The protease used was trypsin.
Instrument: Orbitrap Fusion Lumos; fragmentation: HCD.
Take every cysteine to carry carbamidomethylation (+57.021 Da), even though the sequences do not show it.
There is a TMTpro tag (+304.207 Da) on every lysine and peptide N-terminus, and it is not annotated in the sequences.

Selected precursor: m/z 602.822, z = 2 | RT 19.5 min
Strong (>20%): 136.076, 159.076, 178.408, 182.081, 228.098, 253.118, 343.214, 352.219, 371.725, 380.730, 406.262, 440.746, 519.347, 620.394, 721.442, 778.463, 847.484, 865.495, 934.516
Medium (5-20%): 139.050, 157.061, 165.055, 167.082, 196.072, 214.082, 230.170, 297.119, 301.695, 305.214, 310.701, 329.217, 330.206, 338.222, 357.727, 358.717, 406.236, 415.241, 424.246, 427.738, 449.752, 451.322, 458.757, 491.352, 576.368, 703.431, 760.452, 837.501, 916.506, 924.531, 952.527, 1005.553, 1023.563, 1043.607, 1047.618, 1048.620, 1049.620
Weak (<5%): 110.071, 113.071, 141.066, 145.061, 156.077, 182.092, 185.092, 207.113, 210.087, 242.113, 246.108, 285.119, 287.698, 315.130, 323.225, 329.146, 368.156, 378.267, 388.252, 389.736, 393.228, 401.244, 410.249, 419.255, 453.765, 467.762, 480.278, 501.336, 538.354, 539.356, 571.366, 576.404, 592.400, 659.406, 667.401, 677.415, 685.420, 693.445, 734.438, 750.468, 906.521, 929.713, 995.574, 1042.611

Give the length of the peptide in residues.
It contains 9 residues.

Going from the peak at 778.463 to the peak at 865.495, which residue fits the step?
Observed 87.032, residue mass 87.032, matched to serine (S).

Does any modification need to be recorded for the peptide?
Nope.

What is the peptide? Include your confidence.
TLTTGSSAY
Estimated confidence: firm

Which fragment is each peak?
182.081 y(1) | 253.118 y(2) | 406.262 b(1) | 519.347 b(2) | 620.394 b(3) | 721.442 b(4) | 778.463 b(5) | 865.495 b(6) | 952.527 b(7) | 1023.563 b(8) | 501.336 b(2)-H2O | 703.431 b(4)-H2O | 760.452 b(5)-H2O | 847.484 b(6)-H2O | 934.516 b(7)-H2O | 1005.553 b(8)-H2O | 378.267 a(1) | 491.352 a(2) | 592.400 a(3) | 693.445 a(4) | 750.468 a(5) | 837.501 a(6) | 924.531 a(7) | 995.574 a(8) | 141.066 internal TG-H2O | 145.061 internal GS | 159.076 internal TG | 228.098 internal TGS-H2O | 246.108 internal TGS | 136.076 imm. Y | 305.214 whole tag